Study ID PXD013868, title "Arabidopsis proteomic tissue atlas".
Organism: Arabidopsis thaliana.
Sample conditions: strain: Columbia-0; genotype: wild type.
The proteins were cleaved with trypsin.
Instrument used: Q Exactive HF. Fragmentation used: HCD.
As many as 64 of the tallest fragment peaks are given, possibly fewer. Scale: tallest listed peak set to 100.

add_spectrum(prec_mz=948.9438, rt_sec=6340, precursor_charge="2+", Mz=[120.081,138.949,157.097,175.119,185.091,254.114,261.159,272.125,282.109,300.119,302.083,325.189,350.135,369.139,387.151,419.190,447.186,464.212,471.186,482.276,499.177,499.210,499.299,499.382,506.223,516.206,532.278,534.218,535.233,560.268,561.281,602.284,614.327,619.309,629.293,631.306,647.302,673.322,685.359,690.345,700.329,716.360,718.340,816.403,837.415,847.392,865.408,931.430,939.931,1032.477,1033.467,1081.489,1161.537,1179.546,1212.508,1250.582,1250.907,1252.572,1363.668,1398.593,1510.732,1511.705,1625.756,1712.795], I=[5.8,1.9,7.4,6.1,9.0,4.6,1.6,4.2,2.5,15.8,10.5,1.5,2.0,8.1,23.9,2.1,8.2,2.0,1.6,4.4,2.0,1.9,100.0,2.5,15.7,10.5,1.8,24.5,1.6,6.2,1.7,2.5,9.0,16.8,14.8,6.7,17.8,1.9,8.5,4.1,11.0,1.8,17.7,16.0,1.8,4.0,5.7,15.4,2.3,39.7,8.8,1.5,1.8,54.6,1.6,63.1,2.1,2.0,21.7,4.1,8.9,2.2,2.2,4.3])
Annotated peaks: 120.081: imm F, 157.097: a2, 175.119: y1, 185.091: b2, 254.114: b3-H2O, 261.159: internal-FL, 272.125: b3, 282.109: internal-PSD-H2O, 300.119: internal-PSD, 325.189: internal-PNL, 350.135: internal-SDF, 369.139: b4-H2O, 387.151: b4, 447.186: internal-PSDF, 482.276: y4-NH3, 499.299: y4, 506.223: a5, 516.206: b5-H2O, 534.218: b5, 560.268: internal-PSDFL, 614.327: y5, 619.309: a6, 629.293: b6-H2O, 631.306: internal-PSDFLA, 647.302: b6, 685.359: y6, 690.345: a7, 700.329: b7-H2O, 718.340: b7, 816.403: y7, 837.415: a8, 847.392: b8-H2O, 865.408: b8, 931.430: y8, 939.931: precursor-H2O^2, 1032.477: y9, 1081.489: b10, 1161.537: y10-H2O, 1179.546: y10, 1250.582: y11, 1363.668: y12, 1398.593: b13, 1510.732: y13, 1625.756: y14, 1712.795: y15
Peptide: SPSDFLAFTDMADPNLR, probability 0.99
Modifications: none
Bonds covered: 13 of 16